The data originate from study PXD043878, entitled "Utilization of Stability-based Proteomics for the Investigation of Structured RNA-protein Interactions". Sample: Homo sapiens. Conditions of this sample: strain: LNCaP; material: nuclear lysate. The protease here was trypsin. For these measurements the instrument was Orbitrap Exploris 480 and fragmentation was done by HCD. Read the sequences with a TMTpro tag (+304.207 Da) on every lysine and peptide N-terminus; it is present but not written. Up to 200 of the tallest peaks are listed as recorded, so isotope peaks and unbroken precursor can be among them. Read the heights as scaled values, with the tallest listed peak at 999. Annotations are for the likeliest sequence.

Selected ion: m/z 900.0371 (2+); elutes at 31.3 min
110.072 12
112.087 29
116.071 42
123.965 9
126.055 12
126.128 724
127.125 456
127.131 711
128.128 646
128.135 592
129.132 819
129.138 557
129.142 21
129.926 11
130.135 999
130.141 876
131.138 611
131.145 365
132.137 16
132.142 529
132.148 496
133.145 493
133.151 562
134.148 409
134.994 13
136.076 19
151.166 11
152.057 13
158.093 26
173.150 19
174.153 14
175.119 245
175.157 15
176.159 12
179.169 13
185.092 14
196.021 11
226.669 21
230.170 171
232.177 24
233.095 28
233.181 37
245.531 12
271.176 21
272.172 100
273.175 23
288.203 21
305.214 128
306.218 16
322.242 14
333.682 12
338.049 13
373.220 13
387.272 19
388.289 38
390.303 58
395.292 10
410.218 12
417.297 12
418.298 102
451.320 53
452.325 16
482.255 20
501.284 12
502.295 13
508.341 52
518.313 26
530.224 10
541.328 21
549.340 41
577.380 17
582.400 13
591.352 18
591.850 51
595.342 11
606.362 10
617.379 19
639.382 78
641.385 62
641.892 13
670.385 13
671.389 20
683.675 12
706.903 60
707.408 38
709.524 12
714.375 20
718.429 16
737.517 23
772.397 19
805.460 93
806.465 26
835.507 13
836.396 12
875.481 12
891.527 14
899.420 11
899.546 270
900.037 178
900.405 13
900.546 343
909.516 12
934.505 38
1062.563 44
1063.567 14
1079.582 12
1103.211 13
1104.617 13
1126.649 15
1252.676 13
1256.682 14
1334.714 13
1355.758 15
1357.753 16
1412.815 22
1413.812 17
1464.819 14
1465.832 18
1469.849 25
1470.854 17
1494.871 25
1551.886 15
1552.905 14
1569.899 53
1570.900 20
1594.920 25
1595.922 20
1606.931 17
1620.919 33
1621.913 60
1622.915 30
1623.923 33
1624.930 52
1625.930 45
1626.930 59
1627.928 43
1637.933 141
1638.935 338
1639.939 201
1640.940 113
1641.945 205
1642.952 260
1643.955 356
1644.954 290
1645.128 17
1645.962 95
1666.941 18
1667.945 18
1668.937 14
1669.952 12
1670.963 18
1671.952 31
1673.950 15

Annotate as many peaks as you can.
ion	m/z
tag reporter	130.135
tag reporter	130.141
tag reporter	129.132
tag reporter	126.128
tag reporter	127.131
tag reporter	128.128
tag reporter	131.138
tag reporter	128.135
tag reporter	133.151
tag reporter	129.138
tag reporter	132.142
tag reporter	132.148
tag reporter	133.145
tag reporter	127.125
tag reporter	134.148
tag reporter	131.145
parent++ isotope	900.546
y1	175.119
parent++	900.037
whole tag	305.214
y7	805.460
b6++	641.385
b7++	706.903
b5++	591.850
y9	1062.563
b7++ isotope	707.408
y8	934.505
imm. R-NH3	112.087
y4	518.313
y1-NH3	158.093
y7 isotope	806.465
b1	737.517
b7	1412.815
tag reporter	129.142
y2	288.203
y2-NH3	271.176
y5	617.379
y3	387.272
b7 isotope	1413.812
whole tag isotope	306.218
y6	718.429
tag reporter	132.137
parent-NH3++	891.527
y9 isotope	1063.567
b6++ isotope	641.892
y4-NH3	501.284
a1	709.524

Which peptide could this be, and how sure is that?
{"KQESTVMVLR": "almost certain, 99%"}

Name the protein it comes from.
Poly(U)-binding-splicing factor PUF60 (PUF60, Q9UHX1), residues 458 to 467.

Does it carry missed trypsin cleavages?
1, located after K1.

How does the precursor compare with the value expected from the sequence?
The calculated value is m/z 900.0389, and the resulting error is -2.0 ppm.

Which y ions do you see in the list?
y1, y2, y3, y4, y5, y6, y7, y8 and y9.